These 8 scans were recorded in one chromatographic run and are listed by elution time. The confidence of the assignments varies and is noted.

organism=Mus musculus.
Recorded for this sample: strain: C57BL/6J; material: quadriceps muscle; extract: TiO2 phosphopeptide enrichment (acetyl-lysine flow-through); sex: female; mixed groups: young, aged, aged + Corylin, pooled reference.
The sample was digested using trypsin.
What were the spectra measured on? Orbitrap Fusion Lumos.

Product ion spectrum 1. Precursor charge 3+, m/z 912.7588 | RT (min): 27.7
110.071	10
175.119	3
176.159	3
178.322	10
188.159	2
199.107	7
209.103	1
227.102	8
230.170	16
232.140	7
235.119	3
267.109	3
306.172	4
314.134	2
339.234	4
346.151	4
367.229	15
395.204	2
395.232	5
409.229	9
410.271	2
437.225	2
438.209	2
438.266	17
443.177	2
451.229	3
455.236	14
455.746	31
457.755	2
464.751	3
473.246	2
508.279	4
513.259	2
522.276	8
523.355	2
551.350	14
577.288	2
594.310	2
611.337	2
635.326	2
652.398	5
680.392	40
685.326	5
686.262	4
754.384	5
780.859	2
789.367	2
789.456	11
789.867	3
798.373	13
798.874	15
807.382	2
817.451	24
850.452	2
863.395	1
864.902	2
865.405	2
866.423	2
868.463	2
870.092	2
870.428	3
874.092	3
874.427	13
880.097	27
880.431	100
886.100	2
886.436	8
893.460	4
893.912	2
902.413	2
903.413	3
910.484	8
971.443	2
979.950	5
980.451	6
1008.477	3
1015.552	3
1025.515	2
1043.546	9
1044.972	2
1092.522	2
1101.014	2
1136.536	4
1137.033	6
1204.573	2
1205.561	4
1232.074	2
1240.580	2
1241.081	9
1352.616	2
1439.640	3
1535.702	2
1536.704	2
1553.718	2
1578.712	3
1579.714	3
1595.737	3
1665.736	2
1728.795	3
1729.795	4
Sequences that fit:
  [TMT6plex]-HALEHPEPES[Phospho]EQN[Deamidated]GLERPGSGR (0.75)
  [TMT6plex]-HALEHPEPES[Phospho]EQ[Deamidated]NGLERPGSGR (0.15)
Peak annotations, assuming the first: 110.071 [immonium H], 175.119 [y1], 199.107 [internal PE-28], 227.102 [internal PE], 230.170 [tag ion], 232.140 [y2], 235.119 [internal HP], 267.109 [internal EH], 306.172 [y6-18^2+], 339.234 [a1], 367.229 [b1], 409.229 [b5^2+], 410.271 [a2], 438.266 [b2], 451.229 [internal ALEH], 455.236 [y5-18], 455.746 [y9-18^2+], 457.755 [b6^2+], 464.751 [y9^2+], 473.246 [y5], 513.259 [y10-18^2+], 522.276 [b7^2+], 523.355 [a3], 551.350 [b3], 577.288 [y11-18^2+], 611.337 [y6-18], 635.326 [b9^2+], 652.398 [a4], 680.392 [b4], 685.326 [y13-98^2+], 789.456 [a5], 817.451 [b5], 880.097 [parent-98^3+], 910.484 [y9-18], 979.950 [y18-98^2+], 980.451 [y18-98^2+ M+1], 1015.552 [a7], 1025.515 [y10-18], 1043.546 [b7], 1101.014 [y20-98^2+], 1136.536 [y21-98^2+], 1137.033 [y21-98^2+ M+1]

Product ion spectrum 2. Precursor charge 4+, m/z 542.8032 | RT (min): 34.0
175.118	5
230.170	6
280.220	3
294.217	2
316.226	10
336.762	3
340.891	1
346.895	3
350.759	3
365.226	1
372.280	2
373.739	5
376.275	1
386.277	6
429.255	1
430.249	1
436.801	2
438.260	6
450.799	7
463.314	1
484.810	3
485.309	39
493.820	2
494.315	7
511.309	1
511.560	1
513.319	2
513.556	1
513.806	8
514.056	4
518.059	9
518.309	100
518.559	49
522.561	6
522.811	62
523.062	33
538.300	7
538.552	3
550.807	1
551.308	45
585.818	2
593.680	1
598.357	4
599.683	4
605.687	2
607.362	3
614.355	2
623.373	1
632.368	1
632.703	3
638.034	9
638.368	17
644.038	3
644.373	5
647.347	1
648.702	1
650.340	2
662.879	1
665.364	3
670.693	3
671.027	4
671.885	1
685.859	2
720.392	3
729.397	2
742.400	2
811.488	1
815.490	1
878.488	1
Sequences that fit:
  [TMT6plex]-K[TMT6plex]LAQ[Deamidated]S[Phospho]PEEDK[TMT6plex]VR (0.90)
Calculated monoisotopic mass: 2167.1858 Da
Precursor mass error: -1.0 ppm
Backbone bonds with an ion: 9 of 11
Peak annotations: 175.118 [y1], 230.170 [tag ion], 294.217 [b1^2+], 316.226 [y3^2+], 350.759 [b2^2+], 365.226 [y4-17^2+], 373.739 [y4^2+], 386.277 [b3^2+], 429.255 [y5-18^2+], 438.260 [y5^2+], 450.799 [b4^2+], 485.309 [b5-98^2+], 518.309 [parent-98^4+], 518.559 [parent-98^4+ M+1], 538.300 [parent-18^4+], 538.552 [parent-17^4+], 551.308 [y7^2+], 585.818 [y8-98^2+], 598.357 [b7-98^2+], 647.347 [b7^2+], 650.340 [y9-98^2+], 662.879 [b8-98^2+], 665.364 [b11^3+], 685.859 [y10-98^2+], 720.392 [b9-98^2+], 742.400 [y11-98^2+]

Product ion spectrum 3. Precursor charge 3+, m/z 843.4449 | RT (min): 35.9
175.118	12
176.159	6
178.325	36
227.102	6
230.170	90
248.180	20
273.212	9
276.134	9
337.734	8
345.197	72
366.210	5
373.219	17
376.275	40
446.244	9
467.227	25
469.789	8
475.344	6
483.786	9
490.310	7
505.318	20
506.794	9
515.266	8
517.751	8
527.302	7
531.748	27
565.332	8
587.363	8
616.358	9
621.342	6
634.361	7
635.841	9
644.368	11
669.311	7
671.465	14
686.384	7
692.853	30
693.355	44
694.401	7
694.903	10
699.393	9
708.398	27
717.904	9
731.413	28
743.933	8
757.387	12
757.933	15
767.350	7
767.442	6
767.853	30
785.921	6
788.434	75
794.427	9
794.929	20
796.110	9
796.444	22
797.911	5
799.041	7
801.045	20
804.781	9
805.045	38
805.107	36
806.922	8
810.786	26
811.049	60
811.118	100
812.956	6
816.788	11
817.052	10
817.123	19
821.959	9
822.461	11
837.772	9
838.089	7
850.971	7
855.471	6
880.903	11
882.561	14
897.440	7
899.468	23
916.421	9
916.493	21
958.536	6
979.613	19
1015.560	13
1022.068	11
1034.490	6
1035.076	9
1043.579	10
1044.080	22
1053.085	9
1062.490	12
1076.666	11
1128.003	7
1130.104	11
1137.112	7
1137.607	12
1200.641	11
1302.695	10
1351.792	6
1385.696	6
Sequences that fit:
  [TMT6plex]-N[Deamidated]T[Phospho]SK[TMT6plex]GTVTGQVQGPEEK[TMT6plex] (0.90)
Calculated monoisotopic mass: 2527.3139 Da
Precursor mass error: -0.4 ppm
Backbone bonds with an ion: 11 of 16
Peak annotations: 230.170 [tag ion], 345.197 [b1], 366.210 [y4^2+], 376.275 [y1], 505.318 [y2], 515.266 [b3-98], 565.332 [b7-98^2+], 634.361 [y3], 644.368 [b9-98^2+], 693.355 [b9^2+], 708.398 [b10-98^2+], 731.413 [y4], 757.387 [b10^2+], 757.933 [b11-98^2+], 788.434 [y5], 797.911 [b11-18^2+], 806.922 [b11^2+], 810.786 [parent-98^3+], 821.959 [b12-98^2+], 822.461 [b12-98^2+ M+1], 837.772 [parent-17^3+], 899.468 [b13^2+], 916.493 [y6], 958.536 [y14^2+], 1015.560 [y7], 1043.579 [y16-98^2+], 1044.080 [y16-98^2+ M+1], 1200.641 [y9], 1385.696 [b9]

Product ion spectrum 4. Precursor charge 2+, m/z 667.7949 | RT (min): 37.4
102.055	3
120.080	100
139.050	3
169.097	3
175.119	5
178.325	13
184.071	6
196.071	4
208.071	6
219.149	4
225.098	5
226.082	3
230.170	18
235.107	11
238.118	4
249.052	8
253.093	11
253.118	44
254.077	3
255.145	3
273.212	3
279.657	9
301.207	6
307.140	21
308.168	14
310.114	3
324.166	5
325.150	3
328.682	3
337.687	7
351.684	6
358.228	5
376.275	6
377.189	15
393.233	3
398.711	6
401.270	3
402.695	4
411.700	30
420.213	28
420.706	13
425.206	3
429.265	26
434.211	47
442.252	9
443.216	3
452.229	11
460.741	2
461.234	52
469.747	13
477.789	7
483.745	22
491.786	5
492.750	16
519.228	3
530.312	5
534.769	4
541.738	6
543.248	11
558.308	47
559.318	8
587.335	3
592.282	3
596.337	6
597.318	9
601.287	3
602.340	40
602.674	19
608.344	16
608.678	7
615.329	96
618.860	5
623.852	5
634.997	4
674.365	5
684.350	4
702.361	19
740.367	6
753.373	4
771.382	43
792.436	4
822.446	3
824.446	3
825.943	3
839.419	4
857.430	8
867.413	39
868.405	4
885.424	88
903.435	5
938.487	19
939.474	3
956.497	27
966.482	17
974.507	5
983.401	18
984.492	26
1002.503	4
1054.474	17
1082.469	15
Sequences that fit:
  [TMT6plex]-AGAEGSS[Phospho]NVFS (0.99)
Calculated monoisotopic mass: 1333.5754 Da
Precursor mass error: -0.1 ppm
Backbone bonds with an ion: 8 of 10
Peak annotations: 102.055 [immonium E], 120.080 [immonium F], 230.170 [tag ion], 235.107 [y2-18], 253.118 [y2], 273.212 [a1], 301.207 [b1], 358.228 [b2], 401.270 [a3], 429.265 [b3], 530.312 [a4], 558.308 [b4], 587.335 [a5], 597.318 [b5-18], 615.329 [b5], 674.365 [a6], 684.350 [b6-18], 702.361 [b6], 771.382 [b7-98], 885.424 [b8-98], 983.401 [b8], 984.492 [b9-98], 1054.474 [a9], 1082.469 [b9]

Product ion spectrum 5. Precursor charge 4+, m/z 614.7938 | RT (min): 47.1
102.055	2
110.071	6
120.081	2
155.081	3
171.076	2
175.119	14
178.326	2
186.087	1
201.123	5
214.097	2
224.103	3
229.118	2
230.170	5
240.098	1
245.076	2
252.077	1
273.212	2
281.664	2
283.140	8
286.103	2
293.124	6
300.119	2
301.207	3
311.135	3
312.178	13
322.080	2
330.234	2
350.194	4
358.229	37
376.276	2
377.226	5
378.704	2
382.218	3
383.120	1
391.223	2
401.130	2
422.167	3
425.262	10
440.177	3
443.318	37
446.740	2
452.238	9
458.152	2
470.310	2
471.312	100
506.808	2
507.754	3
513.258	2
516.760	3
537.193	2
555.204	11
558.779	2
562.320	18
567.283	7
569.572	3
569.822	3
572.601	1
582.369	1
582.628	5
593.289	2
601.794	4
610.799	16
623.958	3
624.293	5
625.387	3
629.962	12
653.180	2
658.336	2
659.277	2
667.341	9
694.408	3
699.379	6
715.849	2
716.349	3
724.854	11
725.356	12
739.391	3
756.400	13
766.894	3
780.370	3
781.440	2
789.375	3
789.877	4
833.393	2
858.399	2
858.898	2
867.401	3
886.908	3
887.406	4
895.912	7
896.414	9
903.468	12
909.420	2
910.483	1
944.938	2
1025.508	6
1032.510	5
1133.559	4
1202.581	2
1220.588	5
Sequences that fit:
  [TMT6plex]-AGIPGS[Phospho]SEDLSTEFGHHIHR (0.60)
  [TMT6plex]-AGIPGSS[Phospho]EDLSTEFGHHIHR (0.35)
The site of the modification is ambiguous.
Peak annotations, assuming the first: 102.055 [immonium E], 110.071 [immonium H], 120.081 [immonium F], 155.081 [internal PG], 175.119 [y1], 201.123 [internal LS], 229.118 [internal DL], 230.170 [tag ion], 245.076 [internal ED], 273.212 [a1], 281.664 [y4^2+], 301.207 [b1], 312.178 [y2], 322.080 [internal PGS[Phospho]], 330.234 [a2], 350.194 [y5^2+], 358.229 [b2], 378.704 [y6^2+], 425.262 [y3], 443.318 [a3], 452.238 [y7^2+], 471.312 [b3], 507.754 [y8-18^2+], 516.760 [y8^2+], 562.320 [y4], 567.283 [y9^2+], 601.794 [y10-18^2+], 610.799 [y10^2+], 625.387 [b5], 653.180 [internal PGS[Phospho]SED], 658.336 [y11-18^2+], 667.341 [y11^2+], 694.408 [b6-98], 699.379 [y5], 715.849 [y12-18^2+], 716.349 [y12-18^2+ M+1], 724.854 [y12^2+], 725.356 [y12^2+ M+1], 756.400 [y6], 780.370 [y13-18^2+], 781.440 [b7-98], 789.375 [y13^2+], 789.877 [y13^2+ M+1], 867.401 [y15-98^2+], 895.912 [y16-98^2+], 896.414 [y16-98^2+ M+1], 903.468 [y7], 910.483 [b8-98], 1025.508 [b9-98], 1032.510 [y8], 1133.559 [y9], 1202.581 [y10-18], 1220.588 [y10]

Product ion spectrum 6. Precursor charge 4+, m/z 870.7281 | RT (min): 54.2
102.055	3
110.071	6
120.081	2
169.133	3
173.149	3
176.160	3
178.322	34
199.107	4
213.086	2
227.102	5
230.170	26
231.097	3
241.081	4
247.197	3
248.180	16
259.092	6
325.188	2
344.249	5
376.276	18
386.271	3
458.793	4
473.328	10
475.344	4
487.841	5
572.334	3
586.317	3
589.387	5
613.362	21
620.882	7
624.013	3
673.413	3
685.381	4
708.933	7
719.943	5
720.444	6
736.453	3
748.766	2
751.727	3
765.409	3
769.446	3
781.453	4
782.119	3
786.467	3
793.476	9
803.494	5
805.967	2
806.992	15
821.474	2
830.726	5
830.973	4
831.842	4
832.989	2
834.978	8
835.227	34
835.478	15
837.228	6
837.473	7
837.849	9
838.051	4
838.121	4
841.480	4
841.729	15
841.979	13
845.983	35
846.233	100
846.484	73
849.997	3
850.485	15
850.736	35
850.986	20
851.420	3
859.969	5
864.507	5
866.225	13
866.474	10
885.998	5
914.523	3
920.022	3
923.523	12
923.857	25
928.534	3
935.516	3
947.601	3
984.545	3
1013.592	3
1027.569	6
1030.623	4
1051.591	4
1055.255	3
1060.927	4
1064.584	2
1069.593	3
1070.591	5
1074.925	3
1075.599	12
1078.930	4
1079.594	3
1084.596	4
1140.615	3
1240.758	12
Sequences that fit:
  [TMT6plex]-RGTS[Phospho]PVTQVK[TMT6plex]DETTAQPLNLSSRPK[TMT6plex] picked at isotope +2 (0.65)
  [TMT6plex]-RGT[Phospho]SPVTQVK[TMT6plex]DETTAQPLNLSSRPK[TMT6plex] picked at isotope +2 (0.10)
The site of the modification is ambiguous.
Peak annotations, assuming the first: 102.055 [immonium E], 230.170 [tag ion], 376.276 [y1], 386.271 [b1], 458.793 [y6^2+], 473.328 [y2], 613.362 [b4-98], 620.882 [y9^2+], 781.453 [y17^3+], 786.467 [y5-17], 803.494 [y5], 821.474 [y13^2+], 885.998 [y14^2+], 1013.592 [y7-17], 1030.623 [y7], 1070.591 [b16-98^2+], 1240.758 [y9]

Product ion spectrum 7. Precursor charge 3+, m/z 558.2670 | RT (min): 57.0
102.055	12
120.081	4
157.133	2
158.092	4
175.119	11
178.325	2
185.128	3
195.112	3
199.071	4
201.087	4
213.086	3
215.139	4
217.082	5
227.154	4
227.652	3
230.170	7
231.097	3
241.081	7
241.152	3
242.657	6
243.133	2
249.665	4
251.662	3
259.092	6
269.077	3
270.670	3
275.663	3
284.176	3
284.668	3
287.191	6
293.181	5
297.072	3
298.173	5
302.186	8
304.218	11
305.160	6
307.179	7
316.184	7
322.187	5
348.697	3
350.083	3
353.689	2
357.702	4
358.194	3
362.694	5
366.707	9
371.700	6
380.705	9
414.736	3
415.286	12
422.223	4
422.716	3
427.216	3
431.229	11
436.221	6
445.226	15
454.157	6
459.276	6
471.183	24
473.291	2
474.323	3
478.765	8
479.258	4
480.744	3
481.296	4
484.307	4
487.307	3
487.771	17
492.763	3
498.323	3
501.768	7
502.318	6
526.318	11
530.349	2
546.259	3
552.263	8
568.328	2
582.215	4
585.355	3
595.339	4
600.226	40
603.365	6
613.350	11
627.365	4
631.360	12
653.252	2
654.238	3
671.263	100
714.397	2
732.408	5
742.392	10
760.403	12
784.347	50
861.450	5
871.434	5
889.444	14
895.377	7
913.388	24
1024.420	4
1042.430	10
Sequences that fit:
  GK[TMT6plex]SEEELAEC[Methylthio]FR (0.99)
Calculated monoisotopic mass: 1671.7799 Da
Precursor mass error: -0.5 ppm
Backbone bonds with an ion: 10 of 11
Peak annotations: 102.055 [immonium E], 120.081 [immonium F], 157.133 [internal LA-28], 158.092 [y1-17], 175.119 [y1], 185.128 [internal LA], 199.071 [internal SE-18], 201.087 [internal AE], 215.139 [internal EL-28], 217.082 [internal SE], 230.170 [tag ion], 231.097 [internal EE-28], 241.081 [internal EE-18], 242.657 [b3-18^2+], 243.133 [internal EL], 251.662 [b3^2+], 259.092 [internal EE], 269.077 [internal C[Methylthio]F-28], 297.072 [internal C[Methylthio]F], 305.160 [y2-17], 307.179 [b4-18^2+], 316.184 [b4^2+], 322.187 [y2], 350.083 [internal AEC[Methylthio]], 371.700 [b5-18^2+], 380.705 [b5^2+], 415.286 [b2], 436.221 [b6-18^2+], 445.226 [b6^2+], 454.157 [y3-17], 471.183 [y3], 474.323 [a3], 484.307 [b3-18], 492.763 [b7-18^2+], 501.768 [b7^2+], 502.318 [b3], 552.263 [parent-18^3+], 582.215 [y4-18], 600.226 [y4], 603.365 [a4], 613.350 [b4-18], 631.360 [b4], 653.252 [y5-18], 654.238 [y5-17], 671.263 [y5], 732.408 [a5], 742.392 [b5-18], 760.403 [b5], 784.347 [y6], 861.450 [a6], 871.434 [b6-18], 889.444 [b6], 895.377 [y7-18], 913.388 [y7], 1024.420 [y8-18], 1042.430 [y8]

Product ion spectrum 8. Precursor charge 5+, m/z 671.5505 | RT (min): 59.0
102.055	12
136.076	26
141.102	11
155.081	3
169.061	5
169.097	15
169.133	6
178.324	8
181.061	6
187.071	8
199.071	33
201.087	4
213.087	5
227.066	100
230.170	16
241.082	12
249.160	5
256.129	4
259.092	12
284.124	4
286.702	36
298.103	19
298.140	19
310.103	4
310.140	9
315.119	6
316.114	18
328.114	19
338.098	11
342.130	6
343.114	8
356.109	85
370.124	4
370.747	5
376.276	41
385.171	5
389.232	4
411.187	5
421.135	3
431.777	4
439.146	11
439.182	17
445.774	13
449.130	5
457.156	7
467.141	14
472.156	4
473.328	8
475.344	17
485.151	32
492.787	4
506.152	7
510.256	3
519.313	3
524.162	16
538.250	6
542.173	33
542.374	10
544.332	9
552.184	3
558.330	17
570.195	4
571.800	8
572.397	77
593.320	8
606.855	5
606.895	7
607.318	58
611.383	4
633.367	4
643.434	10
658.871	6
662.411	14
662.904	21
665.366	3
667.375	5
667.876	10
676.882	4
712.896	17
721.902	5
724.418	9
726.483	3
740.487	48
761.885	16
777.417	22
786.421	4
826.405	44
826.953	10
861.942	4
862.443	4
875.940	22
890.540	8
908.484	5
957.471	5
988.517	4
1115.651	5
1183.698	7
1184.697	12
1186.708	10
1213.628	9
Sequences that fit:
  [TMT6plex]-GPARPS[Phospho]LPGAPPDEVYLSDSPAEPAPVK[TMT6plex] picked at isotope +1 (0.99)
Calculated monoisotopic mass: 3351.7158 Da
Backbone bonds with an ion: 14 of 27
Peak annotations: 102.055 [immonium E], 136.076 [immonium Y], 230.170 [tag ion], 256.129 [internal SPA], 286.702 [y3^2+], 298.140 [internal PAE], 310.140 [internal PPD], 342.130 [internal PDE], 370.747 [y5^2+], 376.276 [y1], 385.171 [internal SPAE], 389.232 [b6-98^2+], 439.182 [internal PPDE], 445.774 [b7-98^2+], 475.344 [y2], 519.313 [y8^2+], 538.250 [internal PPDEV], 558.330 [b10-98^2+], 571.800 [b9^2+], 572.397 [y3], 606.855 [b11-98^2+], 607.318 [b10^2+], 611.383 [b4], 643.434 [y4], 712.896 [b13-98^2+], 740.487 [y5], 761.885 [b13^2+], 777.417 [b14-98^2+], 826.405 [b14^2+], 826.953 [b15-98^2+], 875.940 [b15^2+], 890.540 [b7-98], 908.484 [b16-98^2+], 957.471 [b16^2+], 988.517 [b7], 1115.651 [b10-98], 1213.628 [b10]